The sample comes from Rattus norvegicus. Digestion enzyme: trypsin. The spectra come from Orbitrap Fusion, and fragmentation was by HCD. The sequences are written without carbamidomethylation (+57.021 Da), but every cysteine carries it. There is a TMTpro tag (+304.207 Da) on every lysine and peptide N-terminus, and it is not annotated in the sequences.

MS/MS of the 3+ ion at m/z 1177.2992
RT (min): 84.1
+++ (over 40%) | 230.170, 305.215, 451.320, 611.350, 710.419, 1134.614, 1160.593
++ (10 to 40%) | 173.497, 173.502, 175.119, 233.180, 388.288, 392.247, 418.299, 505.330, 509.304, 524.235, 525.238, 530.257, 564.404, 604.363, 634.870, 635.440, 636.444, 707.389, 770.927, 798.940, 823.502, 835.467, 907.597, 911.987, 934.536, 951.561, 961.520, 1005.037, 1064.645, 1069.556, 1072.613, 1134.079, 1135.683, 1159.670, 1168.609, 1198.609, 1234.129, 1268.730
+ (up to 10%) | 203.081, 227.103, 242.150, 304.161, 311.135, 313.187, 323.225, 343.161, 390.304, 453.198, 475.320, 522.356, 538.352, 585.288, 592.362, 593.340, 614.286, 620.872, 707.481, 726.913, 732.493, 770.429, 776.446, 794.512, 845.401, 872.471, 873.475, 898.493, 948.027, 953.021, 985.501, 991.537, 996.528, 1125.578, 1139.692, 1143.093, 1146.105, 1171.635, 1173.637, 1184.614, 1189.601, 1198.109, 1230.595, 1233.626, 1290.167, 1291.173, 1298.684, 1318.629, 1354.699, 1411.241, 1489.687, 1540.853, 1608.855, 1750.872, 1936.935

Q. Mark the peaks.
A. 451.320: y1 +K, 611.350: y2 +C, 710.419: y3 +V, 823.502: y4 +L, 951.561: y5 +Q, 1064.645: y6 +L, 1135.683: y7 +A, 1608.855: y11, 392.247: b1 +S, 505.330: b2 +L, 592.362: b3 +S, 707.389: b4 +D, 1139.692: b5 +K, 1268.730: b6 +E, 634.870: b6++, 726.913: b8++ +PS, 770.429: b9++ +S, 798.940: b10++ +G, 911.987: b12++ +PE, 961.520: b13++ +V, 1005.037: b14++ +S, 1069.556: b15++ +E, 1134.079: b16++ +E, 1198.109: b17++ +Q, 1233.626: b18++ +A, 1290.167: b19++ +L, 593.340: y2-H2O, 934.536: y5-NH3, 996.528: b14-NH3++, 1189.601: b17-NH3++, 1171.635: precursor-NH3+++, 227.103: internal EP, 242.150: internal LQ, 313.187: internal QAL, 305.215: whole tag, 770.927: b9++ iso1, 1198.609: b17++ iso1

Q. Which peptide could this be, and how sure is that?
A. SLSDKEPSSGPEVSEEQALQLVCK
P(correct): 0.99